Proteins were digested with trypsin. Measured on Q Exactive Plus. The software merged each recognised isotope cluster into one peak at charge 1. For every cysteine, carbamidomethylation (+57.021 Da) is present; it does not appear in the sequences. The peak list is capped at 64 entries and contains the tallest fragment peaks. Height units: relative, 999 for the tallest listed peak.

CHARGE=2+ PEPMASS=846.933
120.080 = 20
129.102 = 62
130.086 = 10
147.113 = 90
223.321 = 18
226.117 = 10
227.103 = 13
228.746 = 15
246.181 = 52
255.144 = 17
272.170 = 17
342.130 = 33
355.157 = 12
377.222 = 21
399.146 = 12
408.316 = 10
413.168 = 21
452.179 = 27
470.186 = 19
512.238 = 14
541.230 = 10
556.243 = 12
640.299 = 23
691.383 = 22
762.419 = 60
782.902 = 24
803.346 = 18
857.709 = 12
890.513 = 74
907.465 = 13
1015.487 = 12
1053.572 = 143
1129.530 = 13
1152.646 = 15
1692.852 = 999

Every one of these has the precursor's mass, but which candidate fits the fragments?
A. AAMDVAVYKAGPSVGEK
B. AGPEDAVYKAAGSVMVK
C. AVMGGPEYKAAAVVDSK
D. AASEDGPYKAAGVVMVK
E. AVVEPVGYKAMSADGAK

B, sequence AGPEDAVYKAAGSVMVK. Number of matched b and y ions: 1 for A, 15 for B, 1 for C, 3 for D and 1 for E.

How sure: firm, 99%
Peak assignments: parent+ = 1692.852, y10+ = 1053.572, y1+ = 147.113, y9+ = 890.513, y1-H2O+ = 129.102, y8+ = 762.419, y2+ = 246.181, int(PED) = 342.130, b5-H2O+ = 452.179, y15++ = 782.902, b7+ = 640.299, y7+ = 691.383, y3+ = 377.222, int(PEDA) = 413.168, b5+ = 470.186, b8+ = 803.346, y11+ = 1152.646, int(PEDAV) = 512.238, b4+ = 355.157, b6+ = 541.230, y1-NH3+ = 130.086, b3+ = 226.117